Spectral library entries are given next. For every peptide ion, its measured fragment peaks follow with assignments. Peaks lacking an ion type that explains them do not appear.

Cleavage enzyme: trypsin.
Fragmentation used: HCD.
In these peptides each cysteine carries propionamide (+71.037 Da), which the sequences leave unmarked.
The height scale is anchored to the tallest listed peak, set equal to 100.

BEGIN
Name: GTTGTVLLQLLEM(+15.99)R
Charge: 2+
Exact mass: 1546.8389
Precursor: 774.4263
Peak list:
(131.082,8%) a2
(141.066,7%) b2-H2O
(159.077,17%) b2
(175.119,17%) y1
(201.124,6%) int TV
(242.113,39%) b3-H2O
(242.149,9%) int LQ
(258.156,16%) y2-CH4SO
(260.123,11%) b3
(299.136,13%) b4-H2O
(322.154,26%) y2
(359.192,7%) int TGTV
(371.228,7%) int GTVL
(387.197,22%) y3-CH4SO
(400.181,23%) b5-H2O
(418.196,10%) b5
(451.196,36%) y3
(499.250,40%) b6-H2O
(500.283,22%) y4-CH4SO
(517.261,8%) b6
(564.279,34%) y4
(612.332,23%) b7-H2O
(613.365,30%) y5-CH4SO
(630.349,6%) b7
(677.364,36%) y5
(725.418,11%) b8-H2O
(741.423,53%) y6-CH4SO
(788.397,10%) y6-NH3
(805.421,56%) y6
(854.507,74%) y7-CH4SO
(918.505,80%) y7
(967.590,100%) y8-CH4SO
(1031.589,81%) y8
(1066.659,36%) y9-CH4SO
(1130.655,30%) y9
(1167.714,11%) y10-CH4SO
(1224.736,15%) y11-CH4SO
(1231.696,8%) y10
(1288.721,11%) y11
END
Match probability: 0.99

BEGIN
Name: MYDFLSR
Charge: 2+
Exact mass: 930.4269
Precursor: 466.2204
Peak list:
(86.097,100%) immonium L/I
(104.053,89%) immonium M
(112.087,3%) immonium R-NH3
(120.081,43%) immonium F
(136.076,31%) immonium Y
(158.092,7%) y1-NH3
(173.129,3%) int LS-CO
(175.119,27%) y1
(201.123,15%) int LS
(235.108,4%) int DF-CO
(245.124,8%) y2-NH3
(262.151,9%) y2
(263.102,5%) int DF
(267.116,92%) a2
(279.098,4%) int YD
(295.111,6%) b2
(358.212,3%) y3-NH3
(375.235,10%) y3
(410.134,7%) b3
(426.166,3%) int YDF
(505.279,3%) y4-NH3
(522.302,41%) y4
(637.329,59%) y5
(800.391,19%) y6
END
Match probability: 0.99